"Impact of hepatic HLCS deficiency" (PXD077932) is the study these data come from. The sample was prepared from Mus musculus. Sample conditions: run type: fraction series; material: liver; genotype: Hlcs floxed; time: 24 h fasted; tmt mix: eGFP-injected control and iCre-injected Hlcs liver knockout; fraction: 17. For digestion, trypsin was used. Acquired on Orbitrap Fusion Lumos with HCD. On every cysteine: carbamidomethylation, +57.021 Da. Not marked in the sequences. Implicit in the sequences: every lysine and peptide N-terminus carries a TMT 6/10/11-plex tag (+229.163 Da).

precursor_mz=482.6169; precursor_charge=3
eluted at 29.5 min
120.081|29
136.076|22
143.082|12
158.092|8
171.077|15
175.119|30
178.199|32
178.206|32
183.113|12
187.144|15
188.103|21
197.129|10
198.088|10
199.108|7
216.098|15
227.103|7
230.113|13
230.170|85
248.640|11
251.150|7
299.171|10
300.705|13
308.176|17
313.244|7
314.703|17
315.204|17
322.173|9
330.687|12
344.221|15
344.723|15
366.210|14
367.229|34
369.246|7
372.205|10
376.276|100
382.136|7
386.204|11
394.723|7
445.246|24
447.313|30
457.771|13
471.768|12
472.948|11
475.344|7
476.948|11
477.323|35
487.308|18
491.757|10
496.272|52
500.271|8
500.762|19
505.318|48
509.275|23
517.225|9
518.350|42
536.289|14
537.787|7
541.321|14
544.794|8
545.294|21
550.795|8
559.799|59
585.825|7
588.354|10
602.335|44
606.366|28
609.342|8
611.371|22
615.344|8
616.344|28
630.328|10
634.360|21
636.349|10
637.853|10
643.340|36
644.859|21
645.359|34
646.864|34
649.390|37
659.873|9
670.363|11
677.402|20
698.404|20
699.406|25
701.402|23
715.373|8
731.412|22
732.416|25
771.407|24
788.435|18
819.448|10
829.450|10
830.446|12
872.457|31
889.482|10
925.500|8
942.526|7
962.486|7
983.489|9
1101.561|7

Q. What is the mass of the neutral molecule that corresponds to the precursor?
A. Applying (m/z − 1.00728) × 3 yields 1444.829 Da.

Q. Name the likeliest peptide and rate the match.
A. RIESPEEK - very strong, 98%

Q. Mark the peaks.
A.
  376.276 y1
  230.170 tag ion
  505.318 y2
  616.344 y3-H2O
  731.412 y4
  611.371 b3-NH3
  634.360 y3
  698.404 b4-NH3
  487.308 y2-H2O
  314.703 b3++
  366.210 y4++